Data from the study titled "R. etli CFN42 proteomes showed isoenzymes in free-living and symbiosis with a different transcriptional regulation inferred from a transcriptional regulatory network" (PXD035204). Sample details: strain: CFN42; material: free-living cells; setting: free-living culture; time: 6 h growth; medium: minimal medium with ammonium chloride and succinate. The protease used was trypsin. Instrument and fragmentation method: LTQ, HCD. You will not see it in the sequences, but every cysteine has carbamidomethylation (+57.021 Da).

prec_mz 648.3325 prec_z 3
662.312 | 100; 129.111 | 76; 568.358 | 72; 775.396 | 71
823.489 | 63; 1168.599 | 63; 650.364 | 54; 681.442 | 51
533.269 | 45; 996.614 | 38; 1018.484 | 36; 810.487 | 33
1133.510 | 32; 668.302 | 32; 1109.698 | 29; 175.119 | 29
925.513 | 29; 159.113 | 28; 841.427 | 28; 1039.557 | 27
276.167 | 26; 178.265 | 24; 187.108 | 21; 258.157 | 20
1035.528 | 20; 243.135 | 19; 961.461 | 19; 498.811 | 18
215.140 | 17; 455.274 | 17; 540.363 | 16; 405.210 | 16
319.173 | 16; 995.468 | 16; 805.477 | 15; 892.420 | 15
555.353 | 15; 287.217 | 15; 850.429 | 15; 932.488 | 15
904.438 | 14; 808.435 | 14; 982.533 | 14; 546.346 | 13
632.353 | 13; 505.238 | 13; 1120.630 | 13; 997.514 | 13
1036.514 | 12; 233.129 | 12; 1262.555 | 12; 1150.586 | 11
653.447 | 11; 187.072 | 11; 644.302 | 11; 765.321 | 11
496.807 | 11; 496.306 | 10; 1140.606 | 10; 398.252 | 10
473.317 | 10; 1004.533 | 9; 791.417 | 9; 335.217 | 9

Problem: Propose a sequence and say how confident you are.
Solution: RQIGILEDGGEIEQETR (confidence 0.99)

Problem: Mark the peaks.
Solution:
y5: 662.31
b5: 568.36
y6: 775.40
b11: 1168.60
b6: 681.44
y4: 533.27
y9: 1018.48
b7: 810.49
y10: 1133.51
y1: 175.12
b8: 925.51
b10: 1039.56
y2: 276.17
y2-H2O: 258.16
int(LE): 243.14
y8: 961.46
int(LE-CO): 215.14
b4: 455.27
a5: 540.36
y3: 405.21
y7: 904.44
b9: 982.53
y11: 1262.56
b11-H2O: 1150.59
a6: 653.45
int(GE): 187.07
y5-H2O: 644.30
a11: 1140.61
b3: 398.25

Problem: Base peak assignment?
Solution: m/z 662.312 is assigned as y5, that is, the last 5 residues (EQETR), charge 1+.

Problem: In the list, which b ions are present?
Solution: b3, b4, b5, b6, b7, b8, b9, b10 and b11.